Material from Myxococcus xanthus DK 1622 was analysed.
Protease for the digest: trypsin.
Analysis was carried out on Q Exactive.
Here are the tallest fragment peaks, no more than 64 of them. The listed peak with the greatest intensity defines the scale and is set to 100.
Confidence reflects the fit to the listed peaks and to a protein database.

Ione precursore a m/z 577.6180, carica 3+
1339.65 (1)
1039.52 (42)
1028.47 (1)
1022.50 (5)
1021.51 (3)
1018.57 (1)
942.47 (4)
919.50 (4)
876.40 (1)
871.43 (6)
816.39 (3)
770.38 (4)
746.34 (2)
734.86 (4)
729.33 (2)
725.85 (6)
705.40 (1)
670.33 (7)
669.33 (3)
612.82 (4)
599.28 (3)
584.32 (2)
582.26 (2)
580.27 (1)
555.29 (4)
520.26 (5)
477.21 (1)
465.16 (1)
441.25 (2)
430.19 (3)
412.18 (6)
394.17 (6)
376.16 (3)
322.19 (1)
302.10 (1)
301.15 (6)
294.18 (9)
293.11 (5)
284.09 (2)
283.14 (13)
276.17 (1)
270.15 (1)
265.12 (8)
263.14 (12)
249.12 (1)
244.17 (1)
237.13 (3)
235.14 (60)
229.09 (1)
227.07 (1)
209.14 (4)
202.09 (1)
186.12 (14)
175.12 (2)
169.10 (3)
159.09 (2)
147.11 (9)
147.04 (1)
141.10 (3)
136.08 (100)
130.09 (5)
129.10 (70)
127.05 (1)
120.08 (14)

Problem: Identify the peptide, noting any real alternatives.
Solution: VYEDGKPATTNNFFK
Confidence: 99%
Next best: none in contention

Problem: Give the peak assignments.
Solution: [(147.11, "y1"), (294.18, "y2"), (441.25, "y3"), (555.29, "y4"), (669.33, "y5"), (770.38, "y6"), (871.43, "y7"), (942.47, "y8"), (1039.52, "y9"), (520.26, "y9 2+"), (612.82, "y11 2+"), (1339.65, "y12"), (670.33, "y12 2+"), (734.86, "y13 2+"), (816.39, "y14 2+"), (263.14, "b2"), (129.10, "y1-H2O"), (130.09, "y1-NH3"), (276.17, "y2-H2O"), (1021.51, "y9-H2O"), (1022.50, "y9-NH3"), (725.85, "y13-H2O 2+"), (580.27, "b11-NH3 2+"), (235.14, "a2"), (141.10, "internal PA-CO"), (169.10, "internal PA"), (186.12, "internal GK"), (229.09, "internal NN"), (265.12, "internal YE-CO"), (270.15, "internal PAT"), (284.09, "internal EDG-H2O"), (293.11, "internal YE"), (301.15, "internal DGK"), (302.10, "internal EDG"), (376.16, "internal NNF"), (430.19, "internal EDGK"), (465.16, "internal YEDG"), (477.21, "internal TNNF"), (599.28, "internal PATTNN"), (120.08, "Imm-F"), (136.08, "Imm-Y")]

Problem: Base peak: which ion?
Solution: The peak at m/z 136.08 comes from Imm-Y, that is, the immonium ion of tyrosine.

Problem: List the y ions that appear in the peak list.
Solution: y1, y2, y3, y4, y5, y6, y7, y8, y9, y11, y12, y13 and y14.